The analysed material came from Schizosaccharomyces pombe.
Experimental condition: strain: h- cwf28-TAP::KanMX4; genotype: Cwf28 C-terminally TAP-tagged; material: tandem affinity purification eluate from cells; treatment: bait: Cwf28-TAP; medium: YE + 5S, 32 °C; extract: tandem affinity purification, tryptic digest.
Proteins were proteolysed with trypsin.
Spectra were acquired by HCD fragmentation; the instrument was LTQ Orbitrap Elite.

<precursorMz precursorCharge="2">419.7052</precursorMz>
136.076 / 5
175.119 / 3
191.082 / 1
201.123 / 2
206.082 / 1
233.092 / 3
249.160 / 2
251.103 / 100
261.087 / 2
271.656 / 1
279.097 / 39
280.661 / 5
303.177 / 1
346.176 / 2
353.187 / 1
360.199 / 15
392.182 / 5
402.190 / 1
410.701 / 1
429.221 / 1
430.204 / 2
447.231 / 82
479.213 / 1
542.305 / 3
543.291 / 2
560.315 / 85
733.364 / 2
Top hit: DYLSGQR
Confidence in the match: 99%
Alternative assignments: none
PTMs: none
Monoisotopic mass: 837.3981 Da
Precursor mass error: -2.7 ppm
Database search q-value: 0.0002
Protein: Pre-mRNA-splicing factor sap145 (sap145, Q9UUI3)
Protein positions: 220-226
Neutral mass: 837.396 Da
Order taken from the database: D1-Y2
Assignments:
136.076  Imm-Y
175.119  y1
201.123  int. LS
251.103  a2
261.087  b2-H2O
271.656  y5-H2O++
279.097  b2
280.661  y5++
303.177  y2
353.187  y6-H2O++
360.199  y3
392.182  b3
410.701  p-H2O++
429.221  y4-H2O
430.204  y4-NH3
447.231  y4
479.213  b4
542.305  y5-H2O
543.291  y5-NH3
560.315  y5